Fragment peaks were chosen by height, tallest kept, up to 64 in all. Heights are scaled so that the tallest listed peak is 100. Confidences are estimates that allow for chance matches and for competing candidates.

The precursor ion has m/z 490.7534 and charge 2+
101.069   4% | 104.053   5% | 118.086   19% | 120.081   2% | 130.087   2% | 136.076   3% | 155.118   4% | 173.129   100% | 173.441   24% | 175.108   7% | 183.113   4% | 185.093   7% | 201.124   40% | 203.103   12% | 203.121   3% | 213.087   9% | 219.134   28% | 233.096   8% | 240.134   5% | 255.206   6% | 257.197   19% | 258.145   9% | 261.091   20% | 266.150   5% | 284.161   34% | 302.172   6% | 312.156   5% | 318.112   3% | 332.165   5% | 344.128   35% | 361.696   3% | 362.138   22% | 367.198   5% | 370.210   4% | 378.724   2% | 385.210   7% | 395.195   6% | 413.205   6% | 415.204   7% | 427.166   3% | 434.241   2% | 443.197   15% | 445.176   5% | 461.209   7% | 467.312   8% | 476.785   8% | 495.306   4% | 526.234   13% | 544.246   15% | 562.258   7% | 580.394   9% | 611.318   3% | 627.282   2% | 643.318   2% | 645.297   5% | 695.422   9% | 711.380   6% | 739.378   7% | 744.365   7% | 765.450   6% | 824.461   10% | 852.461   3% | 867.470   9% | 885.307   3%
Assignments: 118.086: y1 | 219.134: y2 | 201.124: b2 | 332.165: b3 | 461.209: b4 | 562.258: b5 | 302.172: y3-H2O | 183.113: b2-H2O | 443.197: b4-H2O | 544.246: b5-H2O | 643.318: b6-H2O | 744.365: b7-H2O | 173.129: a2 | 344.128: MET-H2O internal | 362.138: MET internal | 104.053: immonium M
Best candidate: TVMETVTTV - 0.99
Modified residues: none
Calculated monoisotopic mass: 979.4896 Da
Matched intensity: 48%
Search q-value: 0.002
Species: Homo sapiens
Measured neutral mass: 979.492 Da
Residues the ladder does not order: T1-V2, V6-T7

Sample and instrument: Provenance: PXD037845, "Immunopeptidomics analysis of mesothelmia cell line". The sample material stems from Homo sapiens. Data were acquired on peptides that had not been treated with a protease. Data acquired on Orbitrap Fusion.